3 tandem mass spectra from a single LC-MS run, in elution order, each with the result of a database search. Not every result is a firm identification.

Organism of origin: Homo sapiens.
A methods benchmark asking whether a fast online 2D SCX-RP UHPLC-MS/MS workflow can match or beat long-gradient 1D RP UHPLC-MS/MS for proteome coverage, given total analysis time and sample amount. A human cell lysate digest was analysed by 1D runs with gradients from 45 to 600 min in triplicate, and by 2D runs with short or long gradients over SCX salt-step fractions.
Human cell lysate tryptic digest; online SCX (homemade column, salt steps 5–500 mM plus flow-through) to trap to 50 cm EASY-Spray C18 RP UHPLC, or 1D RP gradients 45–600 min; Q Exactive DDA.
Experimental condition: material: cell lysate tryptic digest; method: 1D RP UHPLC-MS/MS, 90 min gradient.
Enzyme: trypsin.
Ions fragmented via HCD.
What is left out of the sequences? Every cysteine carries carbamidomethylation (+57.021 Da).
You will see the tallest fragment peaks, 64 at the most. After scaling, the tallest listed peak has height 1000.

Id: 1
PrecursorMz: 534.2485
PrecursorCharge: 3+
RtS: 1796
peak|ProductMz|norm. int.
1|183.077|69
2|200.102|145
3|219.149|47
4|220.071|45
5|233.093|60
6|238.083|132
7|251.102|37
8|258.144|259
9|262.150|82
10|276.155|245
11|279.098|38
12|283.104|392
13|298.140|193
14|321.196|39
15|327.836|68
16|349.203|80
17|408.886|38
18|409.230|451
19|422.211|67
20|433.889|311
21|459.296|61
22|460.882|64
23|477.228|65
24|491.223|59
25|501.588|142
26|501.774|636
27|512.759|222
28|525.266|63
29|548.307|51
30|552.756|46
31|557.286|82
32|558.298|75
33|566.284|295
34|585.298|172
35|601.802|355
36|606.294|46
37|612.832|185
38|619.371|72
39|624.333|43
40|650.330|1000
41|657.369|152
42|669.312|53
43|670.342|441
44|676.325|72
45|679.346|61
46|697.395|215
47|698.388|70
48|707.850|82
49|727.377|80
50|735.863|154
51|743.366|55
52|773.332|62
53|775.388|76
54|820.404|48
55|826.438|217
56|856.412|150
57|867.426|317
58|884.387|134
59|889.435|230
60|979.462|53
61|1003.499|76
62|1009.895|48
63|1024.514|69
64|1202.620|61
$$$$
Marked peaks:
m/z 276.16: y2 +EK
m/z 676.33: y5 +ERD
m/z 775.39: y6 +V
m/z 889.44: y7 +N
m/z 566.28: y9++ +EI
m/z 601.80: y10++ +A
m/z 650.33: y11++ +P
m/z 433.89: y11+++
m/z 735.86: y13++ +GN
m/z 258.14: y2-H2O
m/z 557.29: y9-H2O++
m/z 283.10: b3-H2O
m/z 298.14: internal-PAE
m/z 525.27: internal-PAEIN
m/z 624.33: internal-PAEINV
Possible identities:
1) EGNPAEINVERDEK at M+1, likely, 70%
2) EGN[Deamidated]PAEINVERDEK, long shot, 20%

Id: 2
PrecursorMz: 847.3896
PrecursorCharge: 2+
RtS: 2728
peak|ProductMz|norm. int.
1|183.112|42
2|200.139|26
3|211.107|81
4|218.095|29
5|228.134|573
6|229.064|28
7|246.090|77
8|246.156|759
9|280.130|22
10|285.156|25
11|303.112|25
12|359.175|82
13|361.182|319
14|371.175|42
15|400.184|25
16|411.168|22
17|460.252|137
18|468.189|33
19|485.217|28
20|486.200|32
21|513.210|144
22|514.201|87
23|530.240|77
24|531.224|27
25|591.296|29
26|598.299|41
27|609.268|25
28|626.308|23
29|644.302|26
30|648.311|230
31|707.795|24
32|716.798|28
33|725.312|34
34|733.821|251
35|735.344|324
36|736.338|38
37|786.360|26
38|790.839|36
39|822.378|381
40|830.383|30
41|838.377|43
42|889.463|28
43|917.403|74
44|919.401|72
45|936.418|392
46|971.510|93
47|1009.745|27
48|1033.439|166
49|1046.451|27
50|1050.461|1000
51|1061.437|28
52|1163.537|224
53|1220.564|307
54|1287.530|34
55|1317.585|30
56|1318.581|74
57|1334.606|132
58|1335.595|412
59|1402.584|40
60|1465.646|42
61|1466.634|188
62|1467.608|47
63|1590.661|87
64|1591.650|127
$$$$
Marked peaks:
m/z 246.16: y2 +AR
m/z 361.18: y3 +D
m/z 460.25: y4 +V
m/z 591.30: y5 +M
m/z 648.31: y6 +G
m/z 735.34: y7 +S
m/z 822.38: y8 +S
m/z 936.42: y9 +N
m/z 1050.46: y10 +N
m/z 1163.54: y11 +I
m/z 1220.56: y12 +G
m/z 1335.60: y13 +N[Deamidated]
m/z 1466.63: y14 +M
m/z 733.82: y14++
m/z 790.84: y15++ +N
m/z 228.13: b2 +IN
m/z 359.18: b3 +M
m/z 531.22: b5 +N[Deamidated]G
m/z 644.30: b6 +I
m/z 1046.45: b10
m/z 919.40: y9-NH3
m/z 1033.44: y10-NH3
m/z 1317.59: y13-H2O
m/z 725.31: y14-NH3++
m/z 211.11: b2-NH3
m/z 513.21: b5-H2O
m/z 514.20: b5-NH3
m/z 200.14: a2
m/z 838.38: p-H2O++
m/z 218.10: internal-NM-CO
m/z 246.09: internal-NM
m/z 285.16: internal-GIN
m/z 400.18: internal-N[Deamidated]GIN
Possible identities:
1) INMN[Deamidated]GINNSSGMVDAR, near certain, 99%

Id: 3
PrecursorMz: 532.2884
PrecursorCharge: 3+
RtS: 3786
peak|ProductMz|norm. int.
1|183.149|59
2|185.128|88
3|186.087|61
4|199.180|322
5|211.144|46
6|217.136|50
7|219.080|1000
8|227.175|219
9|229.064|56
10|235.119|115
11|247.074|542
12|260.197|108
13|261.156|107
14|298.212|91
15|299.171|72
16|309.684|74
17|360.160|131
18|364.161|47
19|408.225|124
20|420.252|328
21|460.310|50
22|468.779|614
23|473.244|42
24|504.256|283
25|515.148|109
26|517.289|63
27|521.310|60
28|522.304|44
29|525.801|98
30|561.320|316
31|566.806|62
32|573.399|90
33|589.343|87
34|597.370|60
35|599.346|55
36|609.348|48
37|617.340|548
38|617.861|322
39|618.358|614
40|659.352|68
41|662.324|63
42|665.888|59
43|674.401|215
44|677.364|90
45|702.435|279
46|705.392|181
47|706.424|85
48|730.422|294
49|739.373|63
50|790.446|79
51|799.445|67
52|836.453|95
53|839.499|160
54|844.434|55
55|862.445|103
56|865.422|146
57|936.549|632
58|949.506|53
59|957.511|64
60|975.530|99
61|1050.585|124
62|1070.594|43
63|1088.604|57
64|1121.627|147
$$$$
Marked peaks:
m/z 260.20: y2 +LK
m/z 460.31: y4 +SL
m/z 573.40: y5 +L
m/z 702.44: y6 +E
m/z 839.50: y7 +H
m/z 420.25: y7++
m/z 936.55: y8 +P
m/z 468.78: y8++
m/z 1050.59: y9 +N
m/z 525.80: y9++
m/z 1121.63: y10 +A
m/z 561.32: y10++
m/z 617.86: y11++ +L
m/z 674.40: y12++ +L
m/z 247.07: b2 +DM
m/z 360.16: b3 +L
m/z 473.24: b4 +L
m/z 517.29: y9-NH3++
m/z 609.35: y11-NH3++
m/z 665.89: y12-NH3++
m/z 229.06: b2-H2O
m/z 219.08: a2
m/z 185.13: internal-LA
m/z 186.09: internal-AN
m/z 199.18: internal-LL-CO
m/z 227.18: internal-LL
m/z 235.12: internal-PH
m/z 298.21: internal-LLA
m/z 299.17: internal-LAN
m/z 364.16: internal-PHE
m/z 677.36: internal-PHELSL
m/z 618.36: y11++ isotope
Possible identities:
1) DMLLANPHELSLLK at M+1, very likely, 90%